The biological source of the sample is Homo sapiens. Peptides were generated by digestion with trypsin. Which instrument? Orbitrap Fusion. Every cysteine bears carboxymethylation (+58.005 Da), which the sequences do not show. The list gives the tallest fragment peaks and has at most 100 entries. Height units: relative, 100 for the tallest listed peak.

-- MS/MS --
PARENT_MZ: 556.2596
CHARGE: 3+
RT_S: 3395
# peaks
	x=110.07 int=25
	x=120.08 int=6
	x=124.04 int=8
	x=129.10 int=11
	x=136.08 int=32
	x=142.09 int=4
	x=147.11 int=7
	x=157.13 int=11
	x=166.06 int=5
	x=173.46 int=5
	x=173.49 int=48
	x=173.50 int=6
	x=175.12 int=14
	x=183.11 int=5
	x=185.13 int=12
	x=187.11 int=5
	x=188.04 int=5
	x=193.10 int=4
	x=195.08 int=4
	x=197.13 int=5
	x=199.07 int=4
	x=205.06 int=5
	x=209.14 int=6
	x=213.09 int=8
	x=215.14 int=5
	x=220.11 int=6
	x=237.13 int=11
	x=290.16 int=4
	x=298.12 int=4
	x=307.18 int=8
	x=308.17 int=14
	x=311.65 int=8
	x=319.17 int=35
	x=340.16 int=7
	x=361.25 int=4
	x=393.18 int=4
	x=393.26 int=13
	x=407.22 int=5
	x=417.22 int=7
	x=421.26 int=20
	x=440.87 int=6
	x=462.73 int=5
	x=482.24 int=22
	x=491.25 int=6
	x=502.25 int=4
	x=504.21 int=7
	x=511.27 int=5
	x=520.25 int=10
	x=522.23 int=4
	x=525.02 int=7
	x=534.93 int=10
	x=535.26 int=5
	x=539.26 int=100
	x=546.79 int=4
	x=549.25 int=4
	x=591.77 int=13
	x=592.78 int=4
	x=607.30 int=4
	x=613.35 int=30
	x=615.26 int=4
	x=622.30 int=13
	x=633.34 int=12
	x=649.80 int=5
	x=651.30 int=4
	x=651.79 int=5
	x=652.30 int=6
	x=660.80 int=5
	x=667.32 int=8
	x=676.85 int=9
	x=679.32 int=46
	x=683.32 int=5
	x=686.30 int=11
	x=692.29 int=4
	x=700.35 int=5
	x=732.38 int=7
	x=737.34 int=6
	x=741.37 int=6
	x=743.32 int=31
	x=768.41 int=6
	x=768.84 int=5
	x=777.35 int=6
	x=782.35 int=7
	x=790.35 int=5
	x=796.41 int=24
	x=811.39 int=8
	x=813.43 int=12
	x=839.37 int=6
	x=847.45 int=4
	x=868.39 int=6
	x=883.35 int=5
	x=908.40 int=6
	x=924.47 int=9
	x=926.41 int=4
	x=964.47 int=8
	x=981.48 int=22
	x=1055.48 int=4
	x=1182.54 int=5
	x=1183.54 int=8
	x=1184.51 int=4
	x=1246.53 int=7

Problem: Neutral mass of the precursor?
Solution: Multiplying (m/z − 1.00728) by 3 gives a neutral mass of 1665.757 Da.

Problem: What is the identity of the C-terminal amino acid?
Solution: Arginine, R.

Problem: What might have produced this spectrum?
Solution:
  IAVHPDYQGM(+15.99)GYGSR (confidence 0.99)

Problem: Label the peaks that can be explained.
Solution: y1 = 175.12, y3 = 319.17, y4 = 482.24, y5 = 539.26, y6 = 686.30, y7 = 743.32, y11 = 1246.53, y12 2+ = 692.29, y14 2+ = 777.35, b2 = 185.13, b4 = 421.26, b6 = 633.34, b7 = 796.41, b8 = 924.47, b8 2+ = 462.73, b9 = 981.48, b9 2+ = 491.25, y5-NH3 = 522.23, y6-CH4SO = 622.30, y7-CH4SO = 679.32, y11-NH3 2+ = 615.26, y14-NH3 2+ = 768.84, b6-H2O 2+ = 308.17, b9-NH3 = 964.47, a2 = 157.13, a4 = 393.26, a7 = 768.41, p-CH4SO 3+ = 534.93, internal-GM(+15.99) = 205.06, internal-VH-CO = 209.14, internal-PD = 213.09, internal-VH = 237.13, internal-PDYQ = 504.21, imm H = 110.07, imm Y = 136.08

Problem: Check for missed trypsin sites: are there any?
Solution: No site was missed.